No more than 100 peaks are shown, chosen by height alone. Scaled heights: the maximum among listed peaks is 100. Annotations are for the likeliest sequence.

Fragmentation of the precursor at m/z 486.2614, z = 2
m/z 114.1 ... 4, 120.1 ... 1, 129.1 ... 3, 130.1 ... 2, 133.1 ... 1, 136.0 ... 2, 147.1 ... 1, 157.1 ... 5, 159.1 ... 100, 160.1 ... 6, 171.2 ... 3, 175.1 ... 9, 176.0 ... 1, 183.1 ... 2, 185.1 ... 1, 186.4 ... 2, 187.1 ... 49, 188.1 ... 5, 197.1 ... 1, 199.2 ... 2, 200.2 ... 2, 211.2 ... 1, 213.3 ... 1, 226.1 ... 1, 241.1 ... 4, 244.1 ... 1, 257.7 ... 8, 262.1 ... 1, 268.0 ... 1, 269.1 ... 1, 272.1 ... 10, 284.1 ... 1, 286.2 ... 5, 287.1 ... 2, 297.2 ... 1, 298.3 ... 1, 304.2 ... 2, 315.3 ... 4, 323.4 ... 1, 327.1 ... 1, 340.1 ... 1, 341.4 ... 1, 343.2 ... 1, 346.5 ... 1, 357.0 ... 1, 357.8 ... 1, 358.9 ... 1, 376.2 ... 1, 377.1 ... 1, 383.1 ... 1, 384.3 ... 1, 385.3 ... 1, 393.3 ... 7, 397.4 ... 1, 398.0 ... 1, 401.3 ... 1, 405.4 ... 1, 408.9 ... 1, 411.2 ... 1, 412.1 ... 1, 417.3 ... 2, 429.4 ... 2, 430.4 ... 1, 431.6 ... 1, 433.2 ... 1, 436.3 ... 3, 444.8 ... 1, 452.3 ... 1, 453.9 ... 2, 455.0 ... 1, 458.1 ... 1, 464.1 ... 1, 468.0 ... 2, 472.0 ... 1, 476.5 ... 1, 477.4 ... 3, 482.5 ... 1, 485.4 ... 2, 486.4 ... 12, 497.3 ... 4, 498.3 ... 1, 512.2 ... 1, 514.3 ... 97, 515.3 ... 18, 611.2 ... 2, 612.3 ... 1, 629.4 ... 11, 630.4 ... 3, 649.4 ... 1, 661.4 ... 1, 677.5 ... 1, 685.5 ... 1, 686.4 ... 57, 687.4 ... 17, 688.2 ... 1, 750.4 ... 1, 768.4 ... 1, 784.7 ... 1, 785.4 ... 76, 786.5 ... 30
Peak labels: 175.1 [y1 +R], 514.3 [y4 +PIE], 257.7 [y4++], 629.4 [y5 +D], 686.4 [y6 +G], 785.4 [y7 +V], 393.3 [y7++], 187.1 [b2 +SV], 157.1 [y1-H2O], 497.3 [y4-NH3], 159.1 [a2], 477.4 [prec-H2O++], 498.3 [y4-NH3 13C], 515.3 [y4 13C], 630.4 [y5 13C], 687.4 [y6 13C], 786.5 [y7 13C]
Sequence: SVVGDPIER [99%]
Monoisotopic mass: 970.5084 Da
Error: -0.1 ppm
Intensity explained: 78%
Precursor neutral mass: 970.508 Da

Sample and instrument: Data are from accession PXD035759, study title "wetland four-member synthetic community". The sample: organism: Ruminiclostridium cellulolyticum + Desulfovibrio vulgaris + Methanospirillum hungatei + Methanosaeta concilii; strain: H10 + Hildenborough + JF-1 + GP6; material: cells (quad-culture cell pellet); medium: modified VM medium with 10 g/L cellulose. The digesting enzyme was trypsin. Mass spectrometer LTQ Orbitrap Elite, fragmentation HCD. Fragment masses are of low resolution, good to about 0.5 m/z.